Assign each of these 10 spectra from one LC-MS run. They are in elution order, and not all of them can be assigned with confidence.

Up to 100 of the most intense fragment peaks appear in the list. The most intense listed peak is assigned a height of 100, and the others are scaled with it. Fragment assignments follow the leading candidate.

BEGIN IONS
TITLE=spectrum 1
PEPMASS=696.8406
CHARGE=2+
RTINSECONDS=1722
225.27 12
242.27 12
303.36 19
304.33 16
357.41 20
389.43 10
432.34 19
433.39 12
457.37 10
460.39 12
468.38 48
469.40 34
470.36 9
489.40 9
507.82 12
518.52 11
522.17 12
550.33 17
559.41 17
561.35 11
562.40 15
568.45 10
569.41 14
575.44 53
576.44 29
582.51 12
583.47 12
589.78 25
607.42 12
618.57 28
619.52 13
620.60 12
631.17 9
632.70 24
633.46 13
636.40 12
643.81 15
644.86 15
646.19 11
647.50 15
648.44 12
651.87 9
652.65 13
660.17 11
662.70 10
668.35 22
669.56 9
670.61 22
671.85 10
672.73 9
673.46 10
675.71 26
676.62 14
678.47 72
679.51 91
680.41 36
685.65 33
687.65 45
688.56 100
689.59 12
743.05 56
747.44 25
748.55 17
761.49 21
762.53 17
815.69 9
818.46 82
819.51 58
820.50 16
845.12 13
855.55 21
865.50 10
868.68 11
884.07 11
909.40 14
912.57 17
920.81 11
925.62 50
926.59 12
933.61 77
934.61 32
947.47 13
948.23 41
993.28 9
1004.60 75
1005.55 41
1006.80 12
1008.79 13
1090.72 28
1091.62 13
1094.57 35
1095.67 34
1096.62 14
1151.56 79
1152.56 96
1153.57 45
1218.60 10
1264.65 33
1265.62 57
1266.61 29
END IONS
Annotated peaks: b2-NH3 = 225.27 | b2 = 242.27 | y2 = 303.36 | b3 = 389.43 | y3 = 432.34 | b4 = 460.39 | y4 = 561.35 | b5 = 575.44 | p-H2O^2 = 687.65 | y5 = 747.44 | y6 = 818.46 | y7 = 933.61 | y7 13C = 934.61 | y8 = 1004.60 | y8 13C = 1005.55 | y9 = 1151.56 | b10 = 1218.60 | y10 = 1264.65
Sequence: KLFADAE[+57.0215]EEQR
Confidence in the match: low, 40%
Other possibilities: KLFADAEE[+57.0215]EQR (very low, 25%); KLFADAEEE[+57.0215]QR (very low, 10%)
Positional isomers that this scan does not fully resolve.

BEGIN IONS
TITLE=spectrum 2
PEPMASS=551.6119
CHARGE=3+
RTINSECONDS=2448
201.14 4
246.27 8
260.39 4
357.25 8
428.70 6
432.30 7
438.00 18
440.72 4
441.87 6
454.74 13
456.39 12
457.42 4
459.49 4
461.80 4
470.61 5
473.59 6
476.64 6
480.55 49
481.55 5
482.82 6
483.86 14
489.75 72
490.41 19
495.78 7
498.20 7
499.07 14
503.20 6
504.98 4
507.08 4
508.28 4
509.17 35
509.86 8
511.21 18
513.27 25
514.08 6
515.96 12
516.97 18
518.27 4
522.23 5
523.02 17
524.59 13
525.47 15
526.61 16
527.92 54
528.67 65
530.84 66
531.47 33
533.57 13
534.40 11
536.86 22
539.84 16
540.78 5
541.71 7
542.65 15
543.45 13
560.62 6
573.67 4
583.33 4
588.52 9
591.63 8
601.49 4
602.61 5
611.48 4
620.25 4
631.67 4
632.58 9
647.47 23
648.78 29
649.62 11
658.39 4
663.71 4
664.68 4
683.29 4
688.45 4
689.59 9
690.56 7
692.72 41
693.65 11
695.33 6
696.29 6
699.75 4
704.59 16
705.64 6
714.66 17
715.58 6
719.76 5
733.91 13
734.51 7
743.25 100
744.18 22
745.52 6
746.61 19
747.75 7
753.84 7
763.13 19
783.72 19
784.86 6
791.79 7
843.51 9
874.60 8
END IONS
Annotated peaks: -
Sequence: unknown

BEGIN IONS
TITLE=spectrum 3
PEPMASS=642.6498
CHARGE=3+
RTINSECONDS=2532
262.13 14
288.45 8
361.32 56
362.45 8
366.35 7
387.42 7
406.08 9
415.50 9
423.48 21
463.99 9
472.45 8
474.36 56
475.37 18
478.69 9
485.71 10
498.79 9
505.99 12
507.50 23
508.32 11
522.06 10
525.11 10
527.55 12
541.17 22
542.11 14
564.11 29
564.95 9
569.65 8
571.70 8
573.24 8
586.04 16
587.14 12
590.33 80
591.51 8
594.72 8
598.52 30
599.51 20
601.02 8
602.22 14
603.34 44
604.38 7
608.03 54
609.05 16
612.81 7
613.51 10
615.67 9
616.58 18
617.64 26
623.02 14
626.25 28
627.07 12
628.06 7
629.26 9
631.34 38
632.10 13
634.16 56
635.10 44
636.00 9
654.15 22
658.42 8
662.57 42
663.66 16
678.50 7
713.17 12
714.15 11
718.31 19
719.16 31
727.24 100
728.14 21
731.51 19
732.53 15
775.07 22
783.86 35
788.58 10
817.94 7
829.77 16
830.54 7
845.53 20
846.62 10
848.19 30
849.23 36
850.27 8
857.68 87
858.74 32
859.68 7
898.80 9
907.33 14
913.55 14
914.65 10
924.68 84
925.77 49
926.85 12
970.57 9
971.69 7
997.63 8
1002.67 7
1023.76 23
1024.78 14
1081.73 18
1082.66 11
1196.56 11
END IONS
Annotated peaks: y2 = 361.32 | y2 13C = 362.45 | y5^2 = 366.35 | y6^2 = 423.48 | y3 = 474.36 | y3 13C = 475.37 | b9^2 = 505.99 | y8^2 = 507.50 | b11^2 = 598.52 | y4 = 603.34 | y4 13C = 604.38 | b12^2 = 662.57 | b13^2 = 727.24 | y5 = 731.51 | b14^2 = 783.86 | y6 = 845.53 | y6 13C = 846.62 | y14^2 = 857.68 | y15^2 = 907.33 | b8 = 913.55 | b8 13C = 914.65 | b10 = 1081.73 | b10 13C = 1082.66
Sequence: IVYGHLDDPANQEIE[+57.0215]R
Confidence in the match: moderate, 70%

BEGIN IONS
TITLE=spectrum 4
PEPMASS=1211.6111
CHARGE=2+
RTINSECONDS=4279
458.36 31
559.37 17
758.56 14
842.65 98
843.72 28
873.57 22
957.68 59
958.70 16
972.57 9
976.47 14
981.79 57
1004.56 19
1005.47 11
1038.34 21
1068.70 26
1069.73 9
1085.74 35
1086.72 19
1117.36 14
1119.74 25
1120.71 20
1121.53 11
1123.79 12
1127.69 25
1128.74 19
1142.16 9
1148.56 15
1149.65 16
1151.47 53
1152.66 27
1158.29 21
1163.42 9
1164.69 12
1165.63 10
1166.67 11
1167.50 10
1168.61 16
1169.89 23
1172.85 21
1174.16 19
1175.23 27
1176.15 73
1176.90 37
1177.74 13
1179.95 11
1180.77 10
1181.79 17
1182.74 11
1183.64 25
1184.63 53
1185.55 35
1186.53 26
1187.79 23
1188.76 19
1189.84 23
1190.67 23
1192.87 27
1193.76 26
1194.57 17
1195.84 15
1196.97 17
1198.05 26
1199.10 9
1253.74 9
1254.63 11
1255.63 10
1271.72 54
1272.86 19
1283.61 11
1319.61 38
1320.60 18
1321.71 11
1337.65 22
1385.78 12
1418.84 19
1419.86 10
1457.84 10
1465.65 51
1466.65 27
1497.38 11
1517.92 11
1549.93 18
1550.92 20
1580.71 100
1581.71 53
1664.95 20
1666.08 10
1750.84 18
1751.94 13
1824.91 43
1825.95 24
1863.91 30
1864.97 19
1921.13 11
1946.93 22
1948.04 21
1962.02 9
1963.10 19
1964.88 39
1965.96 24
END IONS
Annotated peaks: y4 = 458.36 | y5 = 559.37 | y8 = 842.65 | y8 13C = 843.72 | y9 = 957.68 | y9 13C = 958.70 | a8 = 976.47 | y17^2 = 981.79 | b8 = 1004.56 | b8 13C = 1005.47 | y10 = 1085.74 | y10 13C = 1086.72 | y19^2 = 1119.74 | b9 = 1151.47 | b9 13C = 1152.66 | y11-H2O = 1166.67 | y11-H2O 13C = 1167.50 | y20^2 = 1176.15 | y11 = 1184.63 | y11 13C = 1185.55 | y12-H2O = 1253.74 | y12 = 1271.72 | y12 13C = 1272.86 | b11-H2O = 1319.61 | b11-H2O 13C = 1320.60 | b11 = 1337.65 | y13 = 1418.84 | y13 13C = 1419.86 | b12 = 1465.65 | b12 13C = 1466.65 | y14 = 1549.93 | y14 13C = 1550.92 | b13 = 1580.71 | b13 13C = 1581.71 | y15 = 1664.95 | y15 13C = 1666.08 | b15 = 1750.84 | b15 13C = 1751.94 | y16 = 1824.91 | y16 13C = 1825.95 | b16 = 1863.91 | b16 13C = 1864.97 | b17-H2O = 1946.93 | b17-H2O 13C = 1948.04 | y17 = 1962.02 | b17 = 1964.88 | b17 13C = 1965.96
Sequence: AIYIHC[+57.0215]DMFSVQN[+0.9840]GLLTPTLK
Confidence in the match: very high, 99%
Elemental formula: C109H172N26O32S2 | Mass error: +0.2 ppm | Bond coverage: 15 of 20 | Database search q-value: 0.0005

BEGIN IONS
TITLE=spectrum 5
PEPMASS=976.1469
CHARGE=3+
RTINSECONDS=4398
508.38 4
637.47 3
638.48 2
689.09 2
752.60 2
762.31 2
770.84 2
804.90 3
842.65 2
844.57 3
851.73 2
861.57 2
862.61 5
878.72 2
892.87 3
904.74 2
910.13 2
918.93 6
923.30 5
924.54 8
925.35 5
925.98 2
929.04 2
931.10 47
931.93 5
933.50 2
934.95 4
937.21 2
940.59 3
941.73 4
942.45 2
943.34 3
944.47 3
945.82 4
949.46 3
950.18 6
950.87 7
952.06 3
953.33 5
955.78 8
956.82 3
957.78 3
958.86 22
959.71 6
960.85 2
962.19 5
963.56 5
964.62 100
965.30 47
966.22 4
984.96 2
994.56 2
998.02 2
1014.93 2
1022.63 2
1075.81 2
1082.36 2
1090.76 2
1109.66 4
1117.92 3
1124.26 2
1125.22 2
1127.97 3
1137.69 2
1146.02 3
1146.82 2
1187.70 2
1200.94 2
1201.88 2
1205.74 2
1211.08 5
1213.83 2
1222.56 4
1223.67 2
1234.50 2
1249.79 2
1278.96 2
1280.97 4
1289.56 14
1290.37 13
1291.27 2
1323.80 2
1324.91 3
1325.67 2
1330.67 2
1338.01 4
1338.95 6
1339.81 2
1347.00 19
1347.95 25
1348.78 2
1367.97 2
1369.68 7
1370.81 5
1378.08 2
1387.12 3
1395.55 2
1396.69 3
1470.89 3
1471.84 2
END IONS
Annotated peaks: y3 = 508.38 | y12^2 = 804.90 | b17-H2O^2 = 965.30 | y21^2 = 1289.56 | y22^2 = 1347.00
Sequence: HPNGTQETILLNHTFN[+0.9840]ETQIEWFR
Confidence in the match: very low, 30%
Other possibilities: HPN[+0.9840]GTQETILLNHTFNETQIEWFR (very low, 25%); HPNGTQETILLN[+0.9840]HTFNETQIEWFR (very low, 15%); HPNGTQETILLNHTFNETQ[+0.9840]IEWFR (very low, 15%)
Positional isomers that this scan does not fully resolve.

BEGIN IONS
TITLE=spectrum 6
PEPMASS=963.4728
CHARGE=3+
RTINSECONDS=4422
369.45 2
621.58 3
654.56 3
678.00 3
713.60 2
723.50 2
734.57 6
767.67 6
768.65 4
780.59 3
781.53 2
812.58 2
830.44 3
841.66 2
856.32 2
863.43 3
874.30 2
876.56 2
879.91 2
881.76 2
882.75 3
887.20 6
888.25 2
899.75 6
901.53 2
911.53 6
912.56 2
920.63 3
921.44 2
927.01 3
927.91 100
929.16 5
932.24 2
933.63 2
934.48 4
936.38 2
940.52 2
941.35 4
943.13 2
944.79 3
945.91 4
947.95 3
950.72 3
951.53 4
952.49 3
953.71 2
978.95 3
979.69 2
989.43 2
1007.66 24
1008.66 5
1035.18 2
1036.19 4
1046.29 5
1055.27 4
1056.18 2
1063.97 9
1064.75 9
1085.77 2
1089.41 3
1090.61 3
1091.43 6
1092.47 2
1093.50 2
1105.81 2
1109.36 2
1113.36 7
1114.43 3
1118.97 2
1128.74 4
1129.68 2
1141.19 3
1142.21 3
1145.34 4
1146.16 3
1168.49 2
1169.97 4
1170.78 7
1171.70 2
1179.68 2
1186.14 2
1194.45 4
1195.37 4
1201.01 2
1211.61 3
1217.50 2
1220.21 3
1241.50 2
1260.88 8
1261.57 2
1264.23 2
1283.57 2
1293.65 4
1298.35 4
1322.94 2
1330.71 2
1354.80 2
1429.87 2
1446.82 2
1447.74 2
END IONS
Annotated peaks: b12^2 = 678.00 | y11 = 1293.65
Sequence: HAVTVAHC[+57.0215]MYAILQNNN[+0.9840]GLFTDLER
Confidence in the match: low, 45%
Other possibilities: HAVTVAHC[+57.0215]MYAILQNN[+0.9840]NGLFTDLER (very low, 35%); HAVTVAHC[+57.0215]MYAILQN[+0.9840]NNGLFTDLER (very low, 10%); HAVTVAHC[+57.0215]MYAILQNNNGLFTDLER as its M+1 isotope (very low, 5%)

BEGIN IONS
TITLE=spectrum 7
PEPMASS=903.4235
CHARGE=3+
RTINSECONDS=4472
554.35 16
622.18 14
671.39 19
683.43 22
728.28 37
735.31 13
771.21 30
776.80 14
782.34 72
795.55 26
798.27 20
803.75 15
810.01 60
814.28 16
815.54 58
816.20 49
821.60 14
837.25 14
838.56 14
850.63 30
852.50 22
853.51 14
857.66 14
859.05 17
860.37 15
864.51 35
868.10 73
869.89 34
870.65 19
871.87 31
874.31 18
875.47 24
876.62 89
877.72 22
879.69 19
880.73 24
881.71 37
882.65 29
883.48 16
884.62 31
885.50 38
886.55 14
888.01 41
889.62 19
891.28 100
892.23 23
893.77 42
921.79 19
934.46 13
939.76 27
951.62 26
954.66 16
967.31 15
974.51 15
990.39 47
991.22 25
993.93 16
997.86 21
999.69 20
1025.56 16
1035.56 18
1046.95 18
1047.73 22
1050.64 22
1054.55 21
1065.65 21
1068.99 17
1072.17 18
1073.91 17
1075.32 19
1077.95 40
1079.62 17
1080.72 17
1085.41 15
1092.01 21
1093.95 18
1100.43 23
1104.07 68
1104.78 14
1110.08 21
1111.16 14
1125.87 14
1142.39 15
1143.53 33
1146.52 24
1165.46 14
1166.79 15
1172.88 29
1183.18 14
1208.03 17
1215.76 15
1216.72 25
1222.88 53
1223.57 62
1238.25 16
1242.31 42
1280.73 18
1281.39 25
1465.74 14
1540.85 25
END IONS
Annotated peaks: y4 = 554.35 | y10^2 = 671.39 | b6 = 728.28 | y11^2 = 735.31 | y12^2 = 771.21 | y18^3 = 782.34 | y6 = 814.28 | b7-NH3 = 874.31 | b7 = 891.28 | b7 13C = 892.23 | y15^2 = 990.39 | y16^2 = 1046.95 | b17^2 = 1077.95 | y17^2 = 1104.07 | b18^2 = 1143.53 | b19^2 = 1216.72 | y19^2 = 1223.57 | y9 = 1242.31 | b12 = 1465.74
Sequence: VYTHNLYYLAQVYQHMEMFEK as its M+1 isotope
Confidence in the match: moderate, 80%
Other possibilities: VYTHN[+0.9840]LYYLAQVYQHMEMFEK (very low, 10%); VYTHNLYYLAQ[+0.9840]VYQHMEMFEK (very low, 5%)
A deamidated peptide is hard to tell from a heavier isotope of the unmodified one.

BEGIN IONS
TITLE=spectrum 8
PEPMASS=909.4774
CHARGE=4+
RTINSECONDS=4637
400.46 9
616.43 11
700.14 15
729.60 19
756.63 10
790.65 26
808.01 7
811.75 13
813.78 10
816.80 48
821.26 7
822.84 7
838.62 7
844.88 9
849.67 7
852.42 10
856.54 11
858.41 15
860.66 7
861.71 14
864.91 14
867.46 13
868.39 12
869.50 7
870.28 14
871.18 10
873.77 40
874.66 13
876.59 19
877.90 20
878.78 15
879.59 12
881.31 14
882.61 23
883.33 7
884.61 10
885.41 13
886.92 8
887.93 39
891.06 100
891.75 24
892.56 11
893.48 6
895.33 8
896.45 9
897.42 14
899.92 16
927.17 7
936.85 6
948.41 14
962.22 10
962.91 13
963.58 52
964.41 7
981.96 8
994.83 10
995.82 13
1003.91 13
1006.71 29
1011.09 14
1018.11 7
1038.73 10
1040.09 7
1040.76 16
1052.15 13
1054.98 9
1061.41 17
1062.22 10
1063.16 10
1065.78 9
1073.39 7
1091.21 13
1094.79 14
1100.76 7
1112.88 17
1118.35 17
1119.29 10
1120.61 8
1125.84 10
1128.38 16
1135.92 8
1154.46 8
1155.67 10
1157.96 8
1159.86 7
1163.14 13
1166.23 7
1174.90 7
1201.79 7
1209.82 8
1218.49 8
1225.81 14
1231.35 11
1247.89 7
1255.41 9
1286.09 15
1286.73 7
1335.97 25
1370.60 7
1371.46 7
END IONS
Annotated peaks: y4 = 400.46 | y6 = 616.43 | b13^2 = 700.14 | y7 = 729.60 | b14^2 = 756.63 | b15^2 = 813.78 | b16^2 = 870.28 | y8 = 876.59 | b24^3 = 891.06 | y17^2 = 948.41 | y9 = 963.58 | y9 13C = 964.41 | b19^2 or y28^3 = 1038.73 | y20^2 = 1118.35 | y21^2 = 1174.90 | y22^2 = 1231.35 | b24^2 = 1335.97
Sequence: SYTPAKPSQLVIIINIYSSEHDNVSFITDPGVK as its M+2 isotope
Confidence in the match: moderate, 75%
Other possibilities: SYTPAKPSQLVIIIN[+0.9840]IYSSEHDNVSFITDPGVK as its M+1 isotope (very low, 10%); SYTPAKPSQLVIIINIYSSEHDN[+0.9840]VSFITDPGVK as its M+1 isotope (very low, 5%)
A deamidated peptide is hard to tell from a heavier isotope of the unmodified one.

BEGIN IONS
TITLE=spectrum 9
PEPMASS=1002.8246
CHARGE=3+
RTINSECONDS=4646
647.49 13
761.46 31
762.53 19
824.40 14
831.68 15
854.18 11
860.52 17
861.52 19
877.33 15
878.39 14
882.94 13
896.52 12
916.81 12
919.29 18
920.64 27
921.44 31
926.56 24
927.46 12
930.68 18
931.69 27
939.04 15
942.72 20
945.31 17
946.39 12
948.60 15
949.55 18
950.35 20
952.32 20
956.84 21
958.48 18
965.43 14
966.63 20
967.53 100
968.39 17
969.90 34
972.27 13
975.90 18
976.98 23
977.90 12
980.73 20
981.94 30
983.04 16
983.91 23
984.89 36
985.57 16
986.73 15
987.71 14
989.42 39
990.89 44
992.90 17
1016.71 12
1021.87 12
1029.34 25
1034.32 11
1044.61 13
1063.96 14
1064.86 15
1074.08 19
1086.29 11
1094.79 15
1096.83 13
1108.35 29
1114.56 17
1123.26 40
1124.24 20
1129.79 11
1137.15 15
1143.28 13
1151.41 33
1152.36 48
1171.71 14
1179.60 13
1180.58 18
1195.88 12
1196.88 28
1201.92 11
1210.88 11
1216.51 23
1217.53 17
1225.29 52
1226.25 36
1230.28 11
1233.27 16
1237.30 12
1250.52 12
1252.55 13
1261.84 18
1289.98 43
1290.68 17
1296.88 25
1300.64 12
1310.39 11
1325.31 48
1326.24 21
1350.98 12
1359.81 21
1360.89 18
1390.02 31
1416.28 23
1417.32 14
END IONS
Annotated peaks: y6 = 761.46 | y6 13C = 762.53 | y7 = 860.52 | b8 = 921.44 | y8 = 931.69 | y26^3 = 969.90 | b20^2 = 1074.08 | y9 = 1094.79 | y20^2 = 1108.35 | y21^2 = 1151.41 | y22^2 = 1225.29 | y11 = 1252.55 | y23^2 = 1289.98 | y24^2 = 1325.31 | y25^2 = 1390.02
Sequence: VEQ[+0.9840]AEFSELNLVAHADGTYAVDMQVLR
Confidence in the match: low, 50%
Other possibilities: VEQAEFSELNLVAHADGTYAVDMQVLR as its M+1 isotope (very low, 15%); VEQAEFSELN[+0.9840]LVAHADGTYAVDMQVLR (very low, 15%)

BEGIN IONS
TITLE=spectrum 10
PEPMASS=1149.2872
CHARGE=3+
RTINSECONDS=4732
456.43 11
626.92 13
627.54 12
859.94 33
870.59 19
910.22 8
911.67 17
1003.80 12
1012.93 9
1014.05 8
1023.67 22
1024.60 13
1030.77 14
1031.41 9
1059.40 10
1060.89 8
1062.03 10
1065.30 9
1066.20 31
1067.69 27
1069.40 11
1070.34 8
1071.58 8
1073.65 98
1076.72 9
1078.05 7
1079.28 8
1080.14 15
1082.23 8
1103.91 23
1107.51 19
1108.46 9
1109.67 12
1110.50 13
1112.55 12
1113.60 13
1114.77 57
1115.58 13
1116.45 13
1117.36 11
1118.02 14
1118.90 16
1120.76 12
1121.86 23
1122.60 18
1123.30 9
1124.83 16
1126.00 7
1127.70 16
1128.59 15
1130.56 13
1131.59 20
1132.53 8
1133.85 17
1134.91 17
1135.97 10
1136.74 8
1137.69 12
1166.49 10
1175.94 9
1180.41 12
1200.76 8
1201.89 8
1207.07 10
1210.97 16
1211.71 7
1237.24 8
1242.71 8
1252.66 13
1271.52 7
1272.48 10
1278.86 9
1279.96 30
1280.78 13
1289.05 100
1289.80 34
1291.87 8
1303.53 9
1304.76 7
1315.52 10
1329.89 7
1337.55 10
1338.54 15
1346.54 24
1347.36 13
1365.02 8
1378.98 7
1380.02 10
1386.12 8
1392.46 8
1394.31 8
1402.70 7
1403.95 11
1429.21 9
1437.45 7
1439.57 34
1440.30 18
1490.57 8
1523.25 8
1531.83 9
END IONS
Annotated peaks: y8^2 = 456.43 | y23^3 = 859.94 | y16-H2O^2 = 910.22 | y8 = 911.67 | y29^3 = 1073.65 | y10-NH3 = 1122.60 | y21^2 = 1175.94 | b22^2 = 1210.97 | y11 = 1252.66 | y23^2 = 1289.05 | y24^2 = 1346.54 | y25^2 = 1402.70
Sequence: IDGVEQLNNILVIGMTN[+0.9840]RPDLIDEALLRPGR
Confidence in the match: low, 40%
Other possibilities: IDGVEQLN[+0.9840]NILVIGMTNRPDLIDEALLRPGR (very low, 20%); IDGVEQLNN[+0.9840]ILVIGMTNRPDLIDEALLRPGR (very low, 5%)
Positional isomers that this scan does not fully resolve.

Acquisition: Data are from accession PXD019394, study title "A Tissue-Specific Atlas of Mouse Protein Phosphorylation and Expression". Sample source (organism): Mus musculus. Sample details: run type: fraction series; material: brain; extract: whole proteome, in-gel tryptic digest; fraction: 6. Enzymatic digestion was performed using trypsin. Spectra were recorded on LTQ Orbitrap using CID fragmentation. Fragment tolerance: 0.5 m/z.